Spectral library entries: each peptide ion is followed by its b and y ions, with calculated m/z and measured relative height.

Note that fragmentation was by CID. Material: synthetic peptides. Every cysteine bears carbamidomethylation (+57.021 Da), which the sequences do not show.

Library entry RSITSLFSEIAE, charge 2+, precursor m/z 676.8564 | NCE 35
219.098|11 (y2) / 332.182|6 (y3) / 357.224|2 (b3) / 403.232|2 (b7 2+) / 458.272|4 (b4) / 461.224|3 (y4)
511.269|17 (b9 2+) / 545.304|12 (b5) / 548.256|13 (y5) / 567.811|70 (b10 2+) / 603.330|100 (b11 2+) / 658.388|18 (b6)
695.325|7 (y6) / 805.457|28 (b7) / 808.409|2 (y7) / 892.489|7 (b8) / 895.441|2 (y8) / 996.488|2 (y9)
1021.531|45 (b9) / 1134.615|50 (b10) / 1205.652|9 (b11)

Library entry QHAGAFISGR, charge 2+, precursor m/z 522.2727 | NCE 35
175.119|3 (y1) / 232.140|7 (y2) / 266.125|17 (b2) / 319.172|36 (y3) / 337.162|13 (b3) / 394.183|1 (b4)
432.257|29 (y4) / 458.243|16 (y9 2+) / 465.220|6 (b5) / 579.325|54 (y5) / 612.289|4 (b6) / 650.362|9 (y6)
707.383|43 (y7) / 725.373|4 (b7) / 778.421|100 (y8) / 812.405|1 (b8) / 869.426|1 (b9) / 915.480|1 (y9)

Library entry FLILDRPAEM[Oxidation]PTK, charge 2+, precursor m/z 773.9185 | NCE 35
248.160|2 (y2) / 261.160|17 (b2) / 345.213|29 (y3) / 346.668|4 (y6 2+) / 374.244|13 (b3) / 428.258|32 (b7 2+)
463.777|1 (b8 2+) / 473.245|8 (y8 2+) / 487.328|4 (b4) / 492.249|25 (y4) / 528.298|2 (b9 2+) / 530.758|2 (y9 2+)
587.300|12 (y10 2+) / 601.816|7 (b10 2+) / 602.355|22 (b5) / 621.291|5 (y5) / 643.842|29 (y11 2+) / 650.342|1 (b11 2+)
692.328|4 (y6) / 700.384|13 (y12 2+) / 758.456|32 (b6) / 789.381|17 (y7) / 926.546|12 (b8) / 945.482|51 (y8)
1055.588|100 (b9) / 1060.509|15 (y9) / 1173.593|16 (y10) / 1202.624|55 (b10) / 1286.677|8 (y11) / 1400.724|11 (b12)

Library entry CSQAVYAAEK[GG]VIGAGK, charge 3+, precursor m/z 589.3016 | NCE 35
204.134|16 (y2) / 248.070|12 (b2) / 275.171|13 (y3) / 332.193|79 (y4) / 376.129|19 (b3) / 393.745|25 (y7 2+)
445.277|49 (y5) / 447.166|12 (b4) / 458.267|19 (y8 2+) / 493.785|48 (y9 2+) / 529.304|38 (y10 2+) / 544.345|51 (y6)
546.234|30 (b5) / 610.835|59 (y11 2+) / 611.780|18 (b10 2+) / 660.370|51 (y12 2+) / 661.314|22 (b11 2+) / 695.888|65 (y13 2+)
709.297|28 (b6) / 717.856|11 (b12 2+) / 746.367|15 (b13 2+) / 759.917|100 (y14 2+) / 780.334|18 (b7) / 781.885|26 (b14 2+)
786.483|21 (y7) / 803.433|33 (y15 2+) / 810.396|9 (b15 2+) / 851.372|14 (b8) / 915.526|18 (y8) / 980.414|10 (b9)
986.563|14 (y9) / 1057.600|5 (y10) / 1220.663|2 (y11) / 1222.552|3 (b10) / 1321.620|2 (b11)